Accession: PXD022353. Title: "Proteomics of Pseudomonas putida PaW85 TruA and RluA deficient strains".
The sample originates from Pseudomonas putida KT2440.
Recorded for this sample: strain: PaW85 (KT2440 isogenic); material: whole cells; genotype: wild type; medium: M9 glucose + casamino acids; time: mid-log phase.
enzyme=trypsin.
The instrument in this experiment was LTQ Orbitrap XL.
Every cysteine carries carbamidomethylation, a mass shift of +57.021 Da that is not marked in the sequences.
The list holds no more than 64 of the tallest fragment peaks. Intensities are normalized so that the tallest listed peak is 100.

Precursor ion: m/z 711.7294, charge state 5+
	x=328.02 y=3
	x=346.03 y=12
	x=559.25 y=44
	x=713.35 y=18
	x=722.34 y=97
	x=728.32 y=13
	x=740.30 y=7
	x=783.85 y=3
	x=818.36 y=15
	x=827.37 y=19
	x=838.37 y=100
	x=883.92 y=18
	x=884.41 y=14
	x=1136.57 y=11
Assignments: y15+++ = 559.25 | b6 = 728.32 | y13++ = 740.30 | b14++ = 783.85 | b15-H2O++ = 818.36 | b15++ = 827.37 | y15++ = 838.37 | b16++ = 883.92
Call: SERPEEPNKPSDAESLLPVDEHVEEGHDAEGR, toss-up